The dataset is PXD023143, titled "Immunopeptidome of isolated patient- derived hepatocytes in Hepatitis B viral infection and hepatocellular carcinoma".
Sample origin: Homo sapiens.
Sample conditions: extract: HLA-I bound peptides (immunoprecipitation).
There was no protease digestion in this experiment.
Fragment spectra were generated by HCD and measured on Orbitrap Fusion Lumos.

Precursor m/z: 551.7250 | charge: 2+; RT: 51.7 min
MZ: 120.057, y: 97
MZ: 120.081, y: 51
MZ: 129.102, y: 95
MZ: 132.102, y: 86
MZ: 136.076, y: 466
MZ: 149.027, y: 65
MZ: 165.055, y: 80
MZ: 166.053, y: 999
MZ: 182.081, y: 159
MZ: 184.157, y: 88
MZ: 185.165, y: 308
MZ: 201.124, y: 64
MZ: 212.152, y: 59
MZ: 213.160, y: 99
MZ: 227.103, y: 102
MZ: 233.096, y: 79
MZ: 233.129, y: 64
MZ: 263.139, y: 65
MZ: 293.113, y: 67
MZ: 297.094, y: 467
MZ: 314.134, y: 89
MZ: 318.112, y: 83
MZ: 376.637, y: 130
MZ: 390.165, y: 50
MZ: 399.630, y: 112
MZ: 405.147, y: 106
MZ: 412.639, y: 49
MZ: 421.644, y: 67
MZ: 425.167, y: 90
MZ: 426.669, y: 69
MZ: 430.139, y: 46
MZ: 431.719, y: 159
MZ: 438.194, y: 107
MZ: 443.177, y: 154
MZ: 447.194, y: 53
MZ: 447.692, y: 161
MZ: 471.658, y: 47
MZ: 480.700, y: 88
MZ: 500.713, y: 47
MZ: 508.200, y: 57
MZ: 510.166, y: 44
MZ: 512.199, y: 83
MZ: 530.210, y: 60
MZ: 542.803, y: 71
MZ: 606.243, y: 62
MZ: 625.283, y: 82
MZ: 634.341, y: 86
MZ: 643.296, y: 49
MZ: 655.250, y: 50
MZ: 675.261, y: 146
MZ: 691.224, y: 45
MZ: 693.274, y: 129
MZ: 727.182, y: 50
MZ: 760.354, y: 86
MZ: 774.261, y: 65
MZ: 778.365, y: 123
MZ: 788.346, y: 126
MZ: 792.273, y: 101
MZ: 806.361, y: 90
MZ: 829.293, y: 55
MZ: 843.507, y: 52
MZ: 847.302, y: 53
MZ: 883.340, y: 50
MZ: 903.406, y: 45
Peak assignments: y1 +M[+15.9949] at 166.053, y2 +M at 297.094, b3 +YPE at 390.165, b5 +SE at 606.243, b6 +S at 693.274, b7 +I at 806.361, y2-CH4SO at 233.096, b6-H2O at 675.261, b7-H2O at 788.346, a2 at 233.129, a7 at 778.365, int PES at 314.134, int PESE at 443.177, int PESES at 530.210, int PESESI at 643.296, imm Y at 136.076
Top candidate: YPESESIMM[+15.9949]
Confidence in the match: 98%
Alternatives: none in contention
Calculated mass: 1101.4358 Da | Error: -0.4 ppm | Bonds covered: 5 of 8 | From protein: Guanylate-binding protein 4 (GBP4, Q96PP9) | Position in protein: 15-23 | Protein's organism: Homo sapiens | Residues the ladder does not order: Y1-E3, S4-E5